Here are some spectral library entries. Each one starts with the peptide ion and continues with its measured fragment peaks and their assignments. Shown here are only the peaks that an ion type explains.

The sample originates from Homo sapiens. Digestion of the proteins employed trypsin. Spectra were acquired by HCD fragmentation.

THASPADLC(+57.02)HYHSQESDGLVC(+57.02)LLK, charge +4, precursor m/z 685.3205
239.115, 1.00 (b2)
260.198, 0.21 (y2)
284.125, 0.14 (int PAD)
310.151, 0.34 (b3)
373.193, 0.11 (int LVC(+57.02))
397.182, 0.28 (b4)
533.313, 0.42 (y4)
535.902, 0.11 (b14+++)
632.383, 0.51 (y5)
665.275, 0.17 (b18+++)
680.301, 0.31 (b7)
775.374, 0.14 (b8-H2O)
781.373, 0.20 (y20+++)
793.383, 0.11 (b8)
802.489, 0.40 (y7)
917.516, 0.30 (y8)
973.452, 0.13 (y16++)
997.402, 0.15 (b18++)
1004.553, 0.30 (y9)
1133.588, 0.18 (y10)
Certainty: 99%